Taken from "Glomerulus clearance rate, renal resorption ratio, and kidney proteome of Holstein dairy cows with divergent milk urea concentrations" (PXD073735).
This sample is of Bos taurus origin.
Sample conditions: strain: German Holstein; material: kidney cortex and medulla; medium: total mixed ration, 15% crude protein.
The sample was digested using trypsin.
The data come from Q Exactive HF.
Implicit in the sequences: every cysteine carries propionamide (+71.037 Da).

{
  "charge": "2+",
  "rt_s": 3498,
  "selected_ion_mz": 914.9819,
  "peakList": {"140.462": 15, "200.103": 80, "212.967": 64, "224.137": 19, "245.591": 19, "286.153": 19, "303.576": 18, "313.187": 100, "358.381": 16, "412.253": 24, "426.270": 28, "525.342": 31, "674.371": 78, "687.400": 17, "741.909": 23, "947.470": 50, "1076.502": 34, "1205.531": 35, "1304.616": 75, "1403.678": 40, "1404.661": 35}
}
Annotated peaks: b2 (200.103), b3 (313.187), b4 (426.270), b5 (525.342), y6 (674.371), y9 (947.470), y10 (1076.502), y11 (1205.531), y12 (1304.616), y13 (1403.678)
Proposed sequence: AQLIVVEEGSEPSELTK
Assignment confidence: almost certain, 99%
PTMs: none | Molecular formula: C79H133N19O30 | Calculated mass: 1827.9466 Da | Precursor error: +1.5 ppm | Cleavages seen: 8 of 16 | Protein match: Scinderin (SCIN, Q28046) | Measured neutral mass: 1827.949 Da | Order not shown by the fragments: A1-Q2, G9-E11, P12-K17